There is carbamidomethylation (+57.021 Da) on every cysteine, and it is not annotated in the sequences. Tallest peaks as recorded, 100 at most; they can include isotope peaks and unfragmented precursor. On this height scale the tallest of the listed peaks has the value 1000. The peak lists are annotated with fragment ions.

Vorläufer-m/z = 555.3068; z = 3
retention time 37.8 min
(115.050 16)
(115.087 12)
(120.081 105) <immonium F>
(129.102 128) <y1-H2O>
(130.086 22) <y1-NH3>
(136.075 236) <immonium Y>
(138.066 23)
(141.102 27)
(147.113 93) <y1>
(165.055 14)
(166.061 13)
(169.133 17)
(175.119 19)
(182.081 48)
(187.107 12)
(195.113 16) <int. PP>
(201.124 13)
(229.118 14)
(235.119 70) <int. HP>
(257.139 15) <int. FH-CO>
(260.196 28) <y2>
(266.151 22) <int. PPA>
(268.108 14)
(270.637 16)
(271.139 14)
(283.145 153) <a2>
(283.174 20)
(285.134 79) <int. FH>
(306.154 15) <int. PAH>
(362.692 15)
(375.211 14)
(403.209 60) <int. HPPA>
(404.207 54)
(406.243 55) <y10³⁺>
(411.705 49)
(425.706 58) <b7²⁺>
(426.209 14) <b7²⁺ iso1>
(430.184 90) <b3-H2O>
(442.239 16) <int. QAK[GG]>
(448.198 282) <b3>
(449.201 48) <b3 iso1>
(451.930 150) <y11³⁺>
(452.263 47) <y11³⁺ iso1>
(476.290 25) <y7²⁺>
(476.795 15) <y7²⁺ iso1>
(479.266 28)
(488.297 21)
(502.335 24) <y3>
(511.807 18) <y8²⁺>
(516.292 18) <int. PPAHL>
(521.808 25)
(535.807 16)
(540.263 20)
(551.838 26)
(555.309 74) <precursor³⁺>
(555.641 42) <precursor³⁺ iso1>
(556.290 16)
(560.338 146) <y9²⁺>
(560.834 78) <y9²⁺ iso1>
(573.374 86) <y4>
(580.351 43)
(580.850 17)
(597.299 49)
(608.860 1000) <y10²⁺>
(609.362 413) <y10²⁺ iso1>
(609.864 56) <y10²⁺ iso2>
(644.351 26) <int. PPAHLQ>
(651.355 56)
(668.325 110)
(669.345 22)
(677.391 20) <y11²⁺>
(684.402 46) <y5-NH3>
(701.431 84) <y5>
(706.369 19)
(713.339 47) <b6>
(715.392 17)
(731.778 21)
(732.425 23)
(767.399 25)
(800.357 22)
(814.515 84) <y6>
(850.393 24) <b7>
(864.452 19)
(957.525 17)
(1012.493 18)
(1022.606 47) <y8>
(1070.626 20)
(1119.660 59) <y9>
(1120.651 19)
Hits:
#1 YFHPPAHLQAK[GG]IK	firm
Mass error: -0.5 ppm
Order not fixed by the main ion series: Y1-F2

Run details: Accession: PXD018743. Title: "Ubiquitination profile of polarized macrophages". Origin (species): Mus musculus. Urea lysis, DTT reduction, iodoacetamide alkylation, trypsin digestion, C18 desalting, K-ε-GG antibody enrichment (PTMScan); nanoLC on 30 cm C18 column, Q Exactive Plus data-dependent top 10, positive mode. The sample: material: macrophages; treatment: lipopolysaccharide; extract: K-ε-GG ubiquitin remnant peptide enrichment. The digestion used trypsin. Fragmented by HCD.